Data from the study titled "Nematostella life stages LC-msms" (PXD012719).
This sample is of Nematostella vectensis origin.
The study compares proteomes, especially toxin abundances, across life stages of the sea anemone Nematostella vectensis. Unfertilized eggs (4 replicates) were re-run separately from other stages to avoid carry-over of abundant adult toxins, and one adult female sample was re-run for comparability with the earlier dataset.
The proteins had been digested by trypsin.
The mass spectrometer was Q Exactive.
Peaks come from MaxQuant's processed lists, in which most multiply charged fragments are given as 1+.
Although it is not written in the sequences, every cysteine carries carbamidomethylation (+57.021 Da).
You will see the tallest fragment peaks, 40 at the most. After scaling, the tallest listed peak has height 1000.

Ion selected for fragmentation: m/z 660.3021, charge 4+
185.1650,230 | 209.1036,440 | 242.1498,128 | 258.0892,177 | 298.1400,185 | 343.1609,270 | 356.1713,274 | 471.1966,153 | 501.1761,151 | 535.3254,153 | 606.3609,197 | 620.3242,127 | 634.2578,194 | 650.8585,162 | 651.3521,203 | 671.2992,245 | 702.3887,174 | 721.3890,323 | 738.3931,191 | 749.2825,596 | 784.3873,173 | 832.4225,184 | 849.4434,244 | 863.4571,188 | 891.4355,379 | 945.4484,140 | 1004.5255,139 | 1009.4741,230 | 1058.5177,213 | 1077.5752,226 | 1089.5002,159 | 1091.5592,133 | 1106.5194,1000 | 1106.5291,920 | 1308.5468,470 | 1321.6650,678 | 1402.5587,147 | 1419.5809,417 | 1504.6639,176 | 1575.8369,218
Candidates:
1. AHFDYDPSKDDQIPCQDAGLAFK | 99%
Intensity explained: 50%; Precursor neutral mass: 2637.179 Da; Stretches of unproven order: A1-H2, P7-Q12, G19-K23
Ion assignments: 535.3254 [y5+], 606.3609 [y6+], 721.3890 [y7+], 849.4434 [y8+], 1009.4741 [y9+], 1106.5291 [y10+], 945.4484 [y17++], 209.1036 [b2+], 356.1713 [b3+], 471.1966 [b4+], 634.2578 [b5+], 749.2825 [b6+], 1419.5809 [b12+], 832.4225 [y8-NH3+], 1089.5002 [y10-NH3+], 1402.5587 [b12-NH3+], 242.1498 [internal QI], 258.0892 [internal PC], 501.1761 [internal PCQD], 671.2992 [internal PSKDDQ]